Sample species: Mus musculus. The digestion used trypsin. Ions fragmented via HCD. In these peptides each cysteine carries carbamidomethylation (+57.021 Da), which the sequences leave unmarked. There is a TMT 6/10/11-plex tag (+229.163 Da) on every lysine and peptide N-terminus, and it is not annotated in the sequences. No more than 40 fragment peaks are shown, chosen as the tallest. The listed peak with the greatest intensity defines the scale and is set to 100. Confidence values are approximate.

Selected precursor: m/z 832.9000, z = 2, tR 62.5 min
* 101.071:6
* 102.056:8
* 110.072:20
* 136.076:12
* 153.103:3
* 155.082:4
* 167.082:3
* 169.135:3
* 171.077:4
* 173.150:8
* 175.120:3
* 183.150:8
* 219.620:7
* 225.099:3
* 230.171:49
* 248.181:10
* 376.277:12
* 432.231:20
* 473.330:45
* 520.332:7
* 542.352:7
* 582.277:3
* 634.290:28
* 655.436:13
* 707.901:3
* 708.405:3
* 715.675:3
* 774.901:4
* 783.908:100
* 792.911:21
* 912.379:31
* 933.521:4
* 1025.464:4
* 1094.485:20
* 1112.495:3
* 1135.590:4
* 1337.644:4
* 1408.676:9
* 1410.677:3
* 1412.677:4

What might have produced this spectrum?
SDSDYDLS[+79.9663]PK (prob. 99%)

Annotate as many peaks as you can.
precursor-H3PO4²⁺ = 783.908, cleaved tag = 230.171, y2 = 473.330, b6 = 912.379, b4 = 634.290, b2 = 432.231, b8-H3PO4 = 1094.485, y4-H3PO4 = 655.436, y1 = 376.277, immonium Y = 136.076, y3-H3PO4 = 542.352, y8-H3PO4 = 1135.590, b7 = 1025.464, y6-H3PO4 = 933.521

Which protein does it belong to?
3',5'-cyclic-AMP phosphodiesterase 4D (Pde4d, Q01063), residues 134 to 143 (shared; other genes: 1).

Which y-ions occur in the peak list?
y1 and y2.